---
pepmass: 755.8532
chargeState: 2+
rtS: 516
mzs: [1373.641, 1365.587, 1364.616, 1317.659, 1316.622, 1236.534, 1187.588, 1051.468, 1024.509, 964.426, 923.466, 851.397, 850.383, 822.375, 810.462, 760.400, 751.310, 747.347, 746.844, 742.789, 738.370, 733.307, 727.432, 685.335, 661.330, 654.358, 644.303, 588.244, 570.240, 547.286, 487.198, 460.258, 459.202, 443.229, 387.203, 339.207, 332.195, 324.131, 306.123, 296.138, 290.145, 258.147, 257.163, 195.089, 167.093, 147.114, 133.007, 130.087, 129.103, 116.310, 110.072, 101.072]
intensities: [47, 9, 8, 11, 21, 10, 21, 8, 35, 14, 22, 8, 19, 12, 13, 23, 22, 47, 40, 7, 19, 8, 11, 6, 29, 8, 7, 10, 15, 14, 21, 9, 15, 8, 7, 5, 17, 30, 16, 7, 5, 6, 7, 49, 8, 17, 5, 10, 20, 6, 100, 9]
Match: HGEYTYVNSQGQK
Est. probability: 0.99
Also possible: none
Mods: none
Chemical formula: C65H95N19O23
Theoretical neutral mass: 1509.6848 Da
Matched intensity: 85%
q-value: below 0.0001
Residues whose order the peaks leave open: none
Ions assigned: {"imm(Q)": 101.07, "imm(H)": 110.07, "y1-18": 129.10, "y1-17": 130.09, "y1": 147.11, "a2": 167.09, "b2": 195.09, "y2-18": 257.16, "y2-17": 258.15, "a3": 296.14, "b3-18": 306.12, "b3": 324.13, "y3": 332.20, "y4-17": 443.23, "a4": 459.20, "y4": 460.26, "b4": 487.20, "y5": 547.29, "b5-18": 570.24, "b5": 588.24, "y6-17": 644.30, "y6": 661.33, "b6-18": 733.31, "p-18^2+": 746.84, "p-17^2+": 747.35, "b6": 751.31, "y7": 760.40, "b7": 850.38, "y8": 923.47, "b8": 964.43, "y9": 1024.51, "b9": 1051.47, "y10": 1187.59, "b11": 1236.53, "y11": 1316.62, "b12": 1364.62, "y12": 1373.64}

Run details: This sample is of Acididesulfobacillus acetoxydans origin. Experimental condition: strain: DSM 29876; material: cells; medium: anoxic basal medium with glycerol and yeast extract; time: mid-exponential phase; treatment: sulfate as electron acceptor (20 mM sulfate). Protease for the digest: trypsin. Mass spectrometer: Orbitrap Exploris 480. Fragmentation method: HCD.